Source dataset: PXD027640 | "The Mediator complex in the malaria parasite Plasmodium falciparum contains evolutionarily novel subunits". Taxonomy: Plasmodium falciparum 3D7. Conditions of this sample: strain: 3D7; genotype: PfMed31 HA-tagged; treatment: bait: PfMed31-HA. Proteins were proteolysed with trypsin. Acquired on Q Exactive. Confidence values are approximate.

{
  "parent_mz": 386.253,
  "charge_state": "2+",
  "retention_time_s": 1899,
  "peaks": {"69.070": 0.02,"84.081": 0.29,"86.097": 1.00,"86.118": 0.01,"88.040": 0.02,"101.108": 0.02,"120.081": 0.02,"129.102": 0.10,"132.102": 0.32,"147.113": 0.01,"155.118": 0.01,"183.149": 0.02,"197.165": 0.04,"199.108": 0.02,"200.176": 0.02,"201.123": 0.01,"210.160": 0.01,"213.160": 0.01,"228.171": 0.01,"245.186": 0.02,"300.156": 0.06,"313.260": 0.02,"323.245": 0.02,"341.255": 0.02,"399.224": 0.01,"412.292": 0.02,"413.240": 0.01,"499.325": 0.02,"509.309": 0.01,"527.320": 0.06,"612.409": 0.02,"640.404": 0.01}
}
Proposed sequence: KVLADLL (almost certain, 99%)
Theoretical neutral mass: 770.4902 Da
Bond coverage: 5 of 6
Taxon: Plasmodium falciparum
Order taken from the database: K1-V2
Assigned peaks:
84.081	immonium K-NH3
86.097	immonium L/I
88.040	immonium D
101.108	a1
132.102	y1
200.176	a2
210.160	b2-H2O
213.160	int. VL
228.171	b2
245.186	y2
300.156	int. LAD
313.260	a3
323.245	b3-H2O
341.255	b3
399.224	int. VLAD
412.292	b4
413.240	y4-H2O
499.325	a5
509.309	b5-H2O
527.320	b5
612.409	a6
640.404	b6